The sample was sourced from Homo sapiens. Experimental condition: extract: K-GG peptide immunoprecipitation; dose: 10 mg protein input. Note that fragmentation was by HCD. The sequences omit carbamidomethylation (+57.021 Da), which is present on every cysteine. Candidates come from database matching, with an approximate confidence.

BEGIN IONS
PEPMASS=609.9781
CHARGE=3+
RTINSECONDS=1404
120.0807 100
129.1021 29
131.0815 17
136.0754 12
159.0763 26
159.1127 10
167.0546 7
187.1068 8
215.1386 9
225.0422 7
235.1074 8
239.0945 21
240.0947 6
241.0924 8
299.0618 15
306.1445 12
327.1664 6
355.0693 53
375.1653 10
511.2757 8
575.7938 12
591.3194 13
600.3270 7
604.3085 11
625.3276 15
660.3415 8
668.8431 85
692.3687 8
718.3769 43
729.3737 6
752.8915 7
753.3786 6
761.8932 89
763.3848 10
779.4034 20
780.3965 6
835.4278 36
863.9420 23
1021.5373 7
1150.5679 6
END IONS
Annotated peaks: 131.0815: y(2)++; 1021.5373: y(9); 511.2757: y(9)++; 575.7938: y(10)++; 625.3276: y(11)++; 668.8431: y(12)++; 718.3769: y(13)++; 761.8932: y(14)++; 835.4278: y(15)++; 863.9420: y(16)++; 159.0763: b(2); 306.1445: b(3); 752.8915: y(14)-H2O++; 753.3786: y(14)-NH3++; 375.1653: b(4)-H2O; 159.1127: internal SV-CO; 187.1068: internal SV; 235.1074: internal FS; 120.0807: imm. F
Rank 1: TGFSVSVEKSTSSNRKN, probability 99%
Explained intensity: 66%
Order not fixed by the main ion series: K9-R15, K16-N17